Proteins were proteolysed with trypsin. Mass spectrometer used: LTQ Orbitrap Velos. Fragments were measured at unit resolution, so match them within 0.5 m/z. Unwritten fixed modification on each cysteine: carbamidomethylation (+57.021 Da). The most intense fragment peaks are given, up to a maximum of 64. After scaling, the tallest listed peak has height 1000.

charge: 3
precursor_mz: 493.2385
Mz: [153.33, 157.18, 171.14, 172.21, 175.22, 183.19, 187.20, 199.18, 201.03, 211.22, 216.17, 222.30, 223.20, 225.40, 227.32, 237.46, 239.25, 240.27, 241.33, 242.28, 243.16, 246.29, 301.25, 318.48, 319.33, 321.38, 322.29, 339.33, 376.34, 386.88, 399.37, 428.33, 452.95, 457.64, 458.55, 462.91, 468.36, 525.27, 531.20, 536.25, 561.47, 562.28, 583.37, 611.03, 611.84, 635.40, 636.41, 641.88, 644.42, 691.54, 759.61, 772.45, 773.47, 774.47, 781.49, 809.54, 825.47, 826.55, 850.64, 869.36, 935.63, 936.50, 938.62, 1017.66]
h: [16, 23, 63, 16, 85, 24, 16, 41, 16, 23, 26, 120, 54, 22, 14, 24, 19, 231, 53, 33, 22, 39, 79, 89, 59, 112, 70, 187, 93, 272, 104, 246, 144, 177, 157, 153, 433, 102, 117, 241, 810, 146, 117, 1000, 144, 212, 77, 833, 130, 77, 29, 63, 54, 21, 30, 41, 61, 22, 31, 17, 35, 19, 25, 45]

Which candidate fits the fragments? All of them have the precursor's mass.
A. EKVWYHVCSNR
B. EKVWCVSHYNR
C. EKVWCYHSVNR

Answer: A

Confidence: confident
Fragment assignments: 175.22 y1 | 376.34 y3 | 536.25 y4 | 635.40 y5 | 318.48 y5 2+ | 772.45 y6 | 386.88 y6 2+ | 935.63 y7 | 468.36 y7 2+ | 561.47 y8 2+ | 611.03 y9 2+ | 157.18 y1-H2O | 240.27 b2-H2O | 339.33 b3-H2O | 525.27 b4-H2O | 825.47 b6-H2O | 462.91 b7-H2O 2+ | 636.41 y5 M+1 | 826.55 b6-H2O M+1 | 936.50 y7 M+1